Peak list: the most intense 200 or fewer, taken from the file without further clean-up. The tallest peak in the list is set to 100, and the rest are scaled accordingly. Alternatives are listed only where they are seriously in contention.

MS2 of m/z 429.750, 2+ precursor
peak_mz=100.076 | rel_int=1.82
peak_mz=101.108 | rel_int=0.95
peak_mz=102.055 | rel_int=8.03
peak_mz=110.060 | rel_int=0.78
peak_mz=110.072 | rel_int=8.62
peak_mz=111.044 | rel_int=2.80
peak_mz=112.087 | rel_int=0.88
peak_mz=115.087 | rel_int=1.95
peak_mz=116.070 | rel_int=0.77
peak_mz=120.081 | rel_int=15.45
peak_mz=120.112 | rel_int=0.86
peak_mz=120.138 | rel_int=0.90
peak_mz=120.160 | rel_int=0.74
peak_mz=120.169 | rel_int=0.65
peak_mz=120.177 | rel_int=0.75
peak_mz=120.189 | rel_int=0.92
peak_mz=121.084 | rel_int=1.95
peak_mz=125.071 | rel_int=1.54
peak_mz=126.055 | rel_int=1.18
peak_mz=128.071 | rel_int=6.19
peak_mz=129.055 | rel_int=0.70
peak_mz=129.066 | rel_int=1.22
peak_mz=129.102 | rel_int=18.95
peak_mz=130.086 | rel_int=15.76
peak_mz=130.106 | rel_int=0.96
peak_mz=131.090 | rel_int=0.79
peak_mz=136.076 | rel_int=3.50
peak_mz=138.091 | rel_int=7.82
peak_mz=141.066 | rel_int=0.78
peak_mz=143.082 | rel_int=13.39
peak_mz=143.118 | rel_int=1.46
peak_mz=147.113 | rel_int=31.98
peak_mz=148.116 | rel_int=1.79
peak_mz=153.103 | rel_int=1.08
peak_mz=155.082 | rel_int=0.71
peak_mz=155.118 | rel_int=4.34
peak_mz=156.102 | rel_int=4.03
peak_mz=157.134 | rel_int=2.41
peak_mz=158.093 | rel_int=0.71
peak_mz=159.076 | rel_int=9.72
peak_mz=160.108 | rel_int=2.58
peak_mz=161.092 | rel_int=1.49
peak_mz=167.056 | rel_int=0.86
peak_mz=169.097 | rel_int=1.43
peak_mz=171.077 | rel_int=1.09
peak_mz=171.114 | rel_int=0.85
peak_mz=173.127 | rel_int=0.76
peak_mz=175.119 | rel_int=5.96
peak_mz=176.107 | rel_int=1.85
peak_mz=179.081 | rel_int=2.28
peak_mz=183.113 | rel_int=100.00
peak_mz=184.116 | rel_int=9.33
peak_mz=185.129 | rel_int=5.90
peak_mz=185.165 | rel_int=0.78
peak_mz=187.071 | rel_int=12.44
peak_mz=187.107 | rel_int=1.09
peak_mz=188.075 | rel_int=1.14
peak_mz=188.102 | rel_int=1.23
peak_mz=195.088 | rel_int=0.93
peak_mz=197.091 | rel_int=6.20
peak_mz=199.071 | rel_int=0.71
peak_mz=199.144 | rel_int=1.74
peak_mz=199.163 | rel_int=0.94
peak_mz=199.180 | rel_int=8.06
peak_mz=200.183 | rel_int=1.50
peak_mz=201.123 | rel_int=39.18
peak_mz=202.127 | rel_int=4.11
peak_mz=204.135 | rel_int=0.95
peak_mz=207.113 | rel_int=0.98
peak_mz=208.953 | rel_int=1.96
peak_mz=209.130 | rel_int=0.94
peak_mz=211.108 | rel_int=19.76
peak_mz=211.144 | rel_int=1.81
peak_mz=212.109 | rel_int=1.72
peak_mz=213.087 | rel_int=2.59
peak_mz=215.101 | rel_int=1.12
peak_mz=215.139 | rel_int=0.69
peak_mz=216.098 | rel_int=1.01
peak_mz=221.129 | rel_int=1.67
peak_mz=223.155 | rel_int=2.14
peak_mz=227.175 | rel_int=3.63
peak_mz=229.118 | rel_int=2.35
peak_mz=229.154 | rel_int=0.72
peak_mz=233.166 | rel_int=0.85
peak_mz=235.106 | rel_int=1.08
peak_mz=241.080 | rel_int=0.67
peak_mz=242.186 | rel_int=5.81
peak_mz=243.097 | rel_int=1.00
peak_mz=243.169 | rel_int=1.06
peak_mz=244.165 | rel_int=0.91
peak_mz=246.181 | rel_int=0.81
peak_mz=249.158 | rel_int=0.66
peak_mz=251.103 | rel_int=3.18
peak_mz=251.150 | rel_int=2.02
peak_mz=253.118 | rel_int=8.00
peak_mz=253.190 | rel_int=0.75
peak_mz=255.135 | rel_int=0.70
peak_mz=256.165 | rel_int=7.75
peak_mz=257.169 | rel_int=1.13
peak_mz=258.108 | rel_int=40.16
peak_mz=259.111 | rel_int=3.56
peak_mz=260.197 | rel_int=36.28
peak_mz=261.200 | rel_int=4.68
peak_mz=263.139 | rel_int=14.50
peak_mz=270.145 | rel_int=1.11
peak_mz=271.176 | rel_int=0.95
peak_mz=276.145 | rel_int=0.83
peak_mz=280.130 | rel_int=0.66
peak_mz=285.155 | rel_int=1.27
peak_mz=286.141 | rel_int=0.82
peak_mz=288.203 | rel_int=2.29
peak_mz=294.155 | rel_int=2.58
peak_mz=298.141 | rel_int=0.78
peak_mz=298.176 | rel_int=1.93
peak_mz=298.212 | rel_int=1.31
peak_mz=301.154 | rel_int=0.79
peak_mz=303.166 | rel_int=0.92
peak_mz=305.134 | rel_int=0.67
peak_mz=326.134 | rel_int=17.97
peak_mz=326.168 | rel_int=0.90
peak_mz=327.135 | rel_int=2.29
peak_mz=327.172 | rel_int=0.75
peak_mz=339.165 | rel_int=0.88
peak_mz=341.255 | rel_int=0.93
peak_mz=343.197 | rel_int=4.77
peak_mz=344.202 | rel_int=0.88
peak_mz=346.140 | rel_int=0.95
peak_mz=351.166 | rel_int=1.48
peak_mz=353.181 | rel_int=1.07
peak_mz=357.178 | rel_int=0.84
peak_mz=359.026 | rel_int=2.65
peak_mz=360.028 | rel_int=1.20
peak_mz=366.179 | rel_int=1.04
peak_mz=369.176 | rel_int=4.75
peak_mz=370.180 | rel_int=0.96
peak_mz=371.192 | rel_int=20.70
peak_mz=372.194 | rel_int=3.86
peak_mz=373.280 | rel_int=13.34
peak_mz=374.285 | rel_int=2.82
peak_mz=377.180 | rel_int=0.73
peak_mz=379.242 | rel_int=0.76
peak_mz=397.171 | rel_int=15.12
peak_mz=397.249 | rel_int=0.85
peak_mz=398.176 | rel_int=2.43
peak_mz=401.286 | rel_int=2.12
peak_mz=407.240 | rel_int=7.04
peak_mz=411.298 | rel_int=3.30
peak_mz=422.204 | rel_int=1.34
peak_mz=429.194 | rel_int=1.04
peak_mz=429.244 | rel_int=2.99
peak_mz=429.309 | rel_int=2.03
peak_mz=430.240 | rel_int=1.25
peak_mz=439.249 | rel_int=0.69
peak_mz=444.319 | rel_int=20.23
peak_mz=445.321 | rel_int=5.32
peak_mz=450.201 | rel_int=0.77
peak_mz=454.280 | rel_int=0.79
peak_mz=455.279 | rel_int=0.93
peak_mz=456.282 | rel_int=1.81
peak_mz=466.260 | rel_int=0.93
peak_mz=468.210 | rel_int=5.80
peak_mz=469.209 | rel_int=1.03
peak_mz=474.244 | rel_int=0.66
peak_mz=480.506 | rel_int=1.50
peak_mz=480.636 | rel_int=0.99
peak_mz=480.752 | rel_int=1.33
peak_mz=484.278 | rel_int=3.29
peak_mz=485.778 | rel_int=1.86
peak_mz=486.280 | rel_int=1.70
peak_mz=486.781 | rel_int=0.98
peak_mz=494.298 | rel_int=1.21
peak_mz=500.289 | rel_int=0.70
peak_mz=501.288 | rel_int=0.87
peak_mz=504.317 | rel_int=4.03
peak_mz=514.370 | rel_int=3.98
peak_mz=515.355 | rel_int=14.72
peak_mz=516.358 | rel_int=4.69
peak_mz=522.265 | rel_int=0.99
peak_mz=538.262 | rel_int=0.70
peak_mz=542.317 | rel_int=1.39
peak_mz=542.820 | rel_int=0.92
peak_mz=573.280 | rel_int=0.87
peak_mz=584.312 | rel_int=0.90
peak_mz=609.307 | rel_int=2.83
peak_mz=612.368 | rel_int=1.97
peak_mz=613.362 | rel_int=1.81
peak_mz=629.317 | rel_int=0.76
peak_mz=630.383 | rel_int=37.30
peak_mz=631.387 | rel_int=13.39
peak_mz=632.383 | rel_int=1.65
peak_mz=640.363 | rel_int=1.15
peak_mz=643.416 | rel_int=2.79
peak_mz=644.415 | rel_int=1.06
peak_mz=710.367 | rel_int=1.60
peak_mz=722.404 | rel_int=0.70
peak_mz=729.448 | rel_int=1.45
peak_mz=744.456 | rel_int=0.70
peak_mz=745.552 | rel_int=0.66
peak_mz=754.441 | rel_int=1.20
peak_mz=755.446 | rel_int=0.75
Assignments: 258.11 (int. DAA); 201.12 (a2); 630.38 (y6); 260.20 (y2); 147.11 (y1); 371.19 (int. DAAL); 444.32 (y4); 211.11 (b2-H2O); 129.10 (y1-H2O); 326.13 (b3-H2O); 130.09 (y1-NH3); 397.17 (b4-H2O); 515.36 (y5); 631.39 (y6 iso1); 373.28 (y3); 102.06 (a1); 256.17 (int. AAL); 242.19 (y2-H2O); 468.21 (b5-H2O); 445.32 (y4 iso1); 516.36 (y5 iso1); 261.20 (y2 iso1); 202.13 (a2 iso1); 372.19 (int. DAAL iso1); 259.11 (int. DAA iso1); 374.29 (y3 iso1); 398.18 (b4-H2O iso1); 229.12 (b2); 327.14 (b3-H2O iso1); 612.37 (y6-H2O); 148.12 (y1 iso1); 212.11 (b2-H2O iso1); 729.45 (y7); 298.21 (int. ALL); 257.17 (int. AAL iso1); 243.17 (y2-NH3); 469.21 (b5-H2O iso1); 130.11 (y1-H2O iso1); 101.11 (Imm-K); 357.18 (int. VDAA); 286.14 (int. VDA); 131.09 (y1-NH3 iso1)
Top candidate: EVDAALLK, probability 99%
Monoisotopic mass: 857.4858 Da; Explained intensity: 50%; From protein: Large ribosomal subunit protein eL6 (RpL6, Q9V9W3); Precursor neutral mass: 857.485 Da; Stretches of unproven order: none

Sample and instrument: The sample was taken from Drosophila melanogaster. Proteolysis was carried out with trypsin. Mass spectrometer: Q Exactive. Fragmentation method: HCD.